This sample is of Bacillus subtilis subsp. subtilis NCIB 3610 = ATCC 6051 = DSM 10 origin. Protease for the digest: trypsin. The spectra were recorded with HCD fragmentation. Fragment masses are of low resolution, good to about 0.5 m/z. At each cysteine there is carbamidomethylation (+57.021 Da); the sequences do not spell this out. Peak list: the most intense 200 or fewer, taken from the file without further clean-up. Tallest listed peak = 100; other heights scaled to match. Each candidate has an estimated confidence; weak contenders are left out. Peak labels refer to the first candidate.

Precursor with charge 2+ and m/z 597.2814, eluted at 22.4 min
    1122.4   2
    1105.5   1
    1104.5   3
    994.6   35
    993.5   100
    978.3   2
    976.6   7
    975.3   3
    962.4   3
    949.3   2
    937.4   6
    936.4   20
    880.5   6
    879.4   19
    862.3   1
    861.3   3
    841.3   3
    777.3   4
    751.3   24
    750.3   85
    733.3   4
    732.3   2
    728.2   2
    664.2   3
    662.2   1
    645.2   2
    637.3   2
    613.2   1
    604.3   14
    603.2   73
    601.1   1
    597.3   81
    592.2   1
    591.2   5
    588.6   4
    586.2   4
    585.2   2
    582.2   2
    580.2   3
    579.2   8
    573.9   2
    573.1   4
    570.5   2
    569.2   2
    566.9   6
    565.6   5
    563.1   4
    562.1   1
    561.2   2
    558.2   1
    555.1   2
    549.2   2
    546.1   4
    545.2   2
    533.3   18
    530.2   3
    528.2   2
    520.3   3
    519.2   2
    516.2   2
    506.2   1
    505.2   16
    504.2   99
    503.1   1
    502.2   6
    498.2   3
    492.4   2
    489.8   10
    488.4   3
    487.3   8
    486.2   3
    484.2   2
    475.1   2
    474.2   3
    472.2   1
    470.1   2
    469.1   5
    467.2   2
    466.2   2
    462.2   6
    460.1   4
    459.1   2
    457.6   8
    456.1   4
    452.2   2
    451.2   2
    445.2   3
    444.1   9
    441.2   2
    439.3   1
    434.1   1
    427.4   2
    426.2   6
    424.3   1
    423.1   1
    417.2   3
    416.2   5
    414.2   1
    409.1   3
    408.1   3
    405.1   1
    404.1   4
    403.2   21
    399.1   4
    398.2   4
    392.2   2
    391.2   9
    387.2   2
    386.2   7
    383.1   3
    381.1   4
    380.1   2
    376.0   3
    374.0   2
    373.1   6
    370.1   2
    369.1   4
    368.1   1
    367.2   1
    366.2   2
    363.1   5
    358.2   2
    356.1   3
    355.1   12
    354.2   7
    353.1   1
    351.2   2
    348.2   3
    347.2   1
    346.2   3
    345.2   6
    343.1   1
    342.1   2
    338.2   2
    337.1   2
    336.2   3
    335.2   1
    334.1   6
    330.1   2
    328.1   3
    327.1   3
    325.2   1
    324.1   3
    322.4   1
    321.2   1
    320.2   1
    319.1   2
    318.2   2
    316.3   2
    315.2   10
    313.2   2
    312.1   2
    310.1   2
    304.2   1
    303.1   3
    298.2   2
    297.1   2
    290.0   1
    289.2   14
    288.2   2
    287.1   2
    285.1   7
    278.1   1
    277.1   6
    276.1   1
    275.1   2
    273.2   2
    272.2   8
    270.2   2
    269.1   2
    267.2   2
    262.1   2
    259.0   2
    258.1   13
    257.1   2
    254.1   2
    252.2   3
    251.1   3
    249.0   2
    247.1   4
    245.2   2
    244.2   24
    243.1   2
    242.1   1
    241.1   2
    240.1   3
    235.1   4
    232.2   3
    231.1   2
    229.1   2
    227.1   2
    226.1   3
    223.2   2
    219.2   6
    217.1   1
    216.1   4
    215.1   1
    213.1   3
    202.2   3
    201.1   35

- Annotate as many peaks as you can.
  993.5 -> y10, 504.2 -> y5, 750.3 -> y7, 603.2 -> y6, 994.6 -> y10 13C, 201.1 -> b2, 751.3 -> y7 13C, 403.2 -> y4, 936.4 -> y9, 879.4 -> y8, 505.2 -> y5 13C, 604.3 -> y6 13C, 289.2 -> y3, 258.1 -> b3, 315.2 -> b4, 444.1 -> b5, 487.3 -> y5-NH3, 272.2 -> y3-NH3, 386.2 -> y4-NH3, 426.2 -> b5-H2O, 937.4 -> y9 13C, 880.5 -> y8 13C, 591.2 -> b6, 416.2 -> a5, 404.1 -> y4 13C, 232.2 -> y2, 1104.5 -> y11-H2O, 445.2 -> b5 13C, 962.4 -> b10, 488.4 -> y5-NH3 13C, 240.1 -> b3-H2O, 486.2 -> y5-H2O, 287.1 -> a4, 427.4 -> b5-H2O 13C, 297.1 -> b4-H2O, 387.2 -> y4-NH3 13C, 592.2 -> b6 13C

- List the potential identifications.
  {"AEGGEFVTNGGR": "99%"}

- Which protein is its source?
  Phosphoribosylamine--glycine ligase (purD, P12039), residues 365 to 376.

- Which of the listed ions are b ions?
  b2, b3, b4, b5, b6 and b10.